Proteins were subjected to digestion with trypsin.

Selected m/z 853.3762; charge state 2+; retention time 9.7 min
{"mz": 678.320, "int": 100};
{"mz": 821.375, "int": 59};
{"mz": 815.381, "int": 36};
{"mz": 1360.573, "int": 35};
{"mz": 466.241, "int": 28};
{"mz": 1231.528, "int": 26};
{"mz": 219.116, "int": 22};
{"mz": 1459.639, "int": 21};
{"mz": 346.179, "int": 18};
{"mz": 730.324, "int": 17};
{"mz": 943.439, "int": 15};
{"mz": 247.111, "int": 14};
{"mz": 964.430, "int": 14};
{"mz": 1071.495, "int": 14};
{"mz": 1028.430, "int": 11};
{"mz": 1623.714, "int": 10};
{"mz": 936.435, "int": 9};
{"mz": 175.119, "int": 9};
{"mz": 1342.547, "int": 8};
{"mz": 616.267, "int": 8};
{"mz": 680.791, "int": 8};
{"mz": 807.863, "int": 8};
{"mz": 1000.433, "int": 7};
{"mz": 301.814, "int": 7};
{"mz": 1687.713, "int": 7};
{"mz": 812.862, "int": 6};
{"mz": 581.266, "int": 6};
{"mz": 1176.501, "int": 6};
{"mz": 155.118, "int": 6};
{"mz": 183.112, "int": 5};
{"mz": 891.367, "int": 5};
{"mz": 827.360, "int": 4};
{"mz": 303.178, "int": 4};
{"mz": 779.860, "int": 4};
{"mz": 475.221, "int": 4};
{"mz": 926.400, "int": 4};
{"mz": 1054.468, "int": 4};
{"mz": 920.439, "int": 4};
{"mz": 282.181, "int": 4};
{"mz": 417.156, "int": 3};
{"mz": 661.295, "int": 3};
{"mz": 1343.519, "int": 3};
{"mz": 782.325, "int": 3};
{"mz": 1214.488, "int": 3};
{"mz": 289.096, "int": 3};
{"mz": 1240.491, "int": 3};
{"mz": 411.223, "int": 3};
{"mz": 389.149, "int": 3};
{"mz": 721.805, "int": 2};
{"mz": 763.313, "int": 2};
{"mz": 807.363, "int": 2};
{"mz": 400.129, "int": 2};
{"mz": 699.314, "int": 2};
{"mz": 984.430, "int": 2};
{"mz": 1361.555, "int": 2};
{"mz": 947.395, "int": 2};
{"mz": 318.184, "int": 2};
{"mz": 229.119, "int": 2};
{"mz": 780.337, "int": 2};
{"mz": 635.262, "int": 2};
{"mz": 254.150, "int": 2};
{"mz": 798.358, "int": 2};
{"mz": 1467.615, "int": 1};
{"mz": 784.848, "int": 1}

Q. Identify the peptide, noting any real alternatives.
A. M[Oxidation]VVEC[Carbamidomethyl]QQHPDYQR (99%)

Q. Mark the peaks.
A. y1 = 175.12; b2-CH4SO = 183.11; a2 = 219.12; internal VE = 229.12; b2 = 247.11; b3-CH4SO = 282.18; internal C[Carbamidomethyl]Q = 289.10; y2 = 303.18; a3 = 318.18; b3 = 346.18; internal VEC[Carbamidomethyl] = 389.15; b4-CH4SO = 411.22; internal C[Carbamidomethyl]QQ = 417.16; y3 = 466.24; b4 = 475.22; y4 = 581.27; y9++ = 616.27; y5-NH3 = 661.30; y5 = 678.32; y10++ = 680.79; b6-CH4SO = 699.31; y11-NH3++ = 721.81; y11++ = 730.32; b6 = 763.31; y12++ = 779.86; y6-NH3 = 798.36; y6 = 815.38; p-CH4SO++ = 821.38; b7 = 891.37; y7 = 943.44; b8-CH4SO = 964.43; a8 = 1000.43; b8 = 1028.43; y8-NH3 = 1054.47; y8 = 1071.50; y9-NH3 = 1214.49; y9 = 1231.53; y10-H2O = 1342.55; y10 = 1360.57; y11 = 1459.64

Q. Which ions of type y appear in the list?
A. y1, y2, y3, y4, y5, y6, y7, y8, y9, y10, y11 and y12.